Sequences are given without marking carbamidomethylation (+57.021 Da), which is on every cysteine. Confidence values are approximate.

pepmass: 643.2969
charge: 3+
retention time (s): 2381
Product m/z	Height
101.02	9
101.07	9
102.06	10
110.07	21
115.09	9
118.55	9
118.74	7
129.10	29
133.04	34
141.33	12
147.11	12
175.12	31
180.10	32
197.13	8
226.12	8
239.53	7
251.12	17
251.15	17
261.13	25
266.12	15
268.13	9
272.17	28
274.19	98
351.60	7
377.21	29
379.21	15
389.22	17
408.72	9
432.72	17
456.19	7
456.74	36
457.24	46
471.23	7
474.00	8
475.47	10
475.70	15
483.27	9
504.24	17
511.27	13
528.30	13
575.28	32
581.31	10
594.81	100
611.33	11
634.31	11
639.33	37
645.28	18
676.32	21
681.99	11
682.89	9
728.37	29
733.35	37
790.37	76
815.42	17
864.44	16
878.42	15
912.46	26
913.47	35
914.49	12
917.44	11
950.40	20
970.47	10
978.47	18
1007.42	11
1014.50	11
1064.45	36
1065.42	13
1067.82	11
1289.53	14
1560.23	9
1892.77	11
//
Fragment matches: y(1) at 175.12; y(2) at 274.19; y(3) at 389.22; y(4) at 504.24; y(5) at 575.28; y(6) at 676.32; y(7) at 733.35; y(8) at 790.37; y(9) at 950.40; y(9)++ at 475.70; y(10) at 1007.42; y(11) at 1064.45; y(13) at 1289.53; y(13)++ at 645.28; b(2) at 261.13; b(4) at 511.27; b(5) at 639.33; b(7) at 864.44; b(7)++ at 432.72; b(9) at 978.47; b(2)-CH4SO at 197.13; a(4) at 483.27; a(5) at 611.33; int. QP at 226.12; int. IH at 251.15; int. HQ at 266.12; int. IHQ at 379.21; Imm-Q at 101.07; Imm-H at 110.07; Imm-C(cam) at 133.04
First choice: IM(ox)IHQPQGGCGGTADDVR - almost certain
PTMs: oxidation on M2
Matched intensity: 50%
Backbone bonds with an ion: 14 of 17
Measured neutral mass: 1926.869 Da
Residues whose order the peaks leave open: I1-M2, I3-H4, P6-Q7

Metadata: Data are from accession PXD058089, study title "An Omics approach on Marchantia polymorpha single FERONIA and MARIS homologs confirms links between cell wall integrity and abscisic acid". The sample was taken from Marchantia polymorpha. The sample: run type: fraction series; material: thallus with rhizoids; pooled conditions: Tak-1, Tak-2, Mpfer-1, Mpmri-1; extract: strong cation exchange fractionation; fraction: SCX fraction 8. The protease used was trypsin. Instrument and fragmentation method: Q Exactive Plus, HCD.